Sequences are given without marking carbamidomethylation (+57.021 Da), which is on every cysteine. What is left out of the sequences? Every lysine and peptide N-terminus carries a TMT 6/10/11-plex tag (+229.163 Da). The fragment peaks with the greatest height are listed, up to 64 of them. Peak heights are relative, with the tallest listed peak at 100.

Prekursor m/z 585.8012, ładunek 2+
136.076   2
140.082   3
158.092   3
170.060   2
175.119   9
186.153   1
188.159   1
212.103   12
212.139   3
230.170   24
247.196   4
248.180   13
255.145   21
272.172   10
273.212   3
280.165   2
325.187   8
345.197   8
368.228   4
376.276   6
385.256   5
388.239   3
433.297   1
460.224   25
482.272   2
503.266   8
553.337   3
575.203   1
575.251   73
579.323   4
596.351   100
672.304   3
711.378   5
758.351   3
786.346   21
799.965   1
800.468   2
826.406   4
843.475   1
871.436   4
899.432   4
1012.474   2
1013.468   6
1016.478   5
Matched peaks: y5 at 596.351, b3 at 575.251, b2 at 460.224, whole tag at 230.170, b5 at 786.346, y2-17 at 255.145, internal PN at 212.103, y2 at 272.172, y1 at 175.119, b1 at 345.197, internal PNL at 325.187, y6 at 711.378, y3 at 385.256, y5-17 at 579.323, b6 at 899.432, y3-17 at 368.228, y7 at 826.406, a6 at 871.436, y1-17 at 158.092, b4 at 672.304, a5 at 758.351, y4-17 at 482.272
Peptide call: DDN(deam)PNLPR
Estimated probability: 99%
Next best: n/a
Molecular formula: C46[13C]4H80N13[15N]O18
Calculated mass: 1169.5880 Da
Backbone bonds with an ion: 7 of 7
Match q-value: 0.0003
Protein's organism: Homo sapiens
Order not fixed by the main ion series: none

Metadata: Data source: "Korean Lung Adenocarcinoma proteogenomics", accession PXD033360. The sample was sourced from Homo sapiens. Experimental condition: material: lung tissue; clinical group: never-smoker lung adenocarcinoma without EGFR or ALK alteration; extract: tryptic peptides, high-pH reversed-phase fraction, global proteome; fraction: 18. The protein sample was treated with trypsin for digestion. Instrument used: Q Exactive. Fragmentation used: HCD.